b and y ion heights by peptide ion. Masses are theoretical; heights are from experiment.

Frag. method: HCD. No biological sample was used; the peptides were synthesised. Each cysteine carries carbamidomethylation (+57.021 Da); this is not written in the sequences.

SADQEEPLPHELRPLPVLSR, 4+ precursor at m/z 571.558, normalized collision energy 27
<peaks>
159.076:0.533 (b2)
175.119:0.066 (y1)
274.103:0.204 (b3)
402.162:0.059 (b4)
471.949:0.424 (y12+++)
509.644:0.053 (y13+++)
525.843:0.046 (y9++)
541.995:0.593 (y14+++)
585.009:0.067 (y15+++)
590.364:0.099 (y10++)
628.023:0.252 (y16+++)
658.893:0.092 (y11++)
660.247:0.047 (b6)
670.709:0.145 (y17+++)
703.704:0.100 (b19+++)
707.420:0.757 (y12++)
709.052:0.729 (y18+++)
763.962:0.063 (y13++)
812.488:1.000 (y14++)
877.010:0.125 (y15++)
941.531:0.170 (y16++)
1011.536:0.137 (b18++)
</peaks>

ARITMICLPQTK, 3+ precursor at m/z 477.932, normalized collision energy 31
<peaks>
147.113:0.037 (y1)
221.642:0.008 (b4++)
228.146:0.015 (b2)
237.140:0.072 (y4++)
248.160:0.120 (y2)
293.682:0.015 (y5++)
341.230:0.011 (b3)
343.705:0.018 (b6++)
373.697:0.020 (y6++)
376.219:0.038 (y3)
423.720:0.011 (b7++)
430.239:0.008 (y7++)
442.277:0.154 (b4)
473.272:1.000 (y4)
573.318:0.703 (b5)
586.356:0.222 (y5)
643.341:0.018 (b11++)
686.402:0.334 (b6)
746.387:0.314 (y6)
846.432:0.169 (b7)
859.471:0.038 (y7)
959.516:0.015 (b8)
</peaks>

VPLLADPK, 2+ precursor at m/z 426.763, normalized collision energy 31
<peaks>
147.113:0.104 (y1)
197.128:0.124 (b2)
244.166:1.000 (y2)
310.213:0.073 (b3)
377.229:0.116 (y7++)
423.297:0.030 (b4)
430.230:0.030 (y4)
494.334:0.015 (b5)
543.314:0.071 (y5)
609.361:0.176 (b6)
656.398:0.120 (y6)
753.451:0.095 (y7)
</peaks>

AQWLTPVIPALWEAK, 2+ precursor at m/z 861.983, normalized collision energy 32
<peaks>
147.113:0.012 (y1)
200.103:0.600 (b2)
218.150:0.056 (y2)
347.193:0.042 (y3)
386.182:0.483 (b3)
407.727:0.007 (y7++)
499.266:0.111 (b4)
533.272:0.171 (y4)
562.329:0.033 (y10++)
600.314:0.096 (b5)
612.853:0.019 (y11++)
646.356:0.100 (y5)
717.393:0.023 (y6)
796.435:0.033 (b7)
814.446:0.947 (y7)
909.519:0.017 (b8)
927.530:0.168 (y8)
1026.598:0.041 (y9)
1123.651:1.000 (y10)
1224.699:0.345 (y11)
1337.783:0.100 (y12)
1523.862:0.035 (y13)
</peaks>

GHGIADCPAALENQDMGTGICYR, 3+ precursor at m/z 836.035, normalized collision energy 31
<peaks>
175.119:0.352 (y1)
195.088:0.169 (b2)
252.109:0.109 (b3)
338.182:0.150 (y2)
356.148:0.104 (b7++)
404.674:0.288 (b8++)
436.230:0.062 (b5)
440.193:0.312 (b9++)
475.711:0.316 (b10++)
498.213:0.593 (y3)
532.253:0.151 (b11++)
551.257:0.149 (b6)
611.297:0.144 (y4)
668.318:0.554 (y5)
711.288:0.624 (b7)
769.366:0.289 (y6)
826.388:1.000 (y7)
879.378:0.377 (b9)
950.415:0.752 (b10)
957.428:0.630 (y8)
1063.499:0.297 (b11)
1072.455:0.608 (y9)
1192.542:0.181 (b12)
1200.514:0.188 (y10)
1314.557:0.304 (y11)
1443.599:0.190 (y12)
</peaks>

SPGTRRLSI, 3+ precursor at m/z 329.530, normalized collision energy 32
<peaks>
132.102:0.064 (y1)
185.092:0.020 (b2)
219.134:0.071 (y2)
322.714:0.015 (y5++)
328.185:0.014 (b6++)
373.238:0.043 (y6++)
384.727:0.105 (b7++)
401.748:1.000 (y7++)
450.275:0.443 (y8++)
488.319:0.034 (y4)
655.363:0.019 (b6)
768.448:0.007 (b7)
</peaks>

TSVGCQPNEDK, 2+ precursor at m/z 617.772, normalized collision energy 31
<peaks>
147.113:0.061 (y1)
189.087:0.278 (b2)
262.140:0.118 (y2)
288.155:0.036 (b3)
445.687:0.064 (y7++)
474.198:0.057 (y8++)
523.732:0.283 (y9++)
567.248:0.067 (y10++)
602.278:0.672 (y5)
633.266:0.051 (b6)
730.337:0.095 (y6)
890.367:0.178 (y7)
947.389:1.000 (y8)
1046.457:0.331 (y9)
1133.489:0.062 (y10)
</peaks>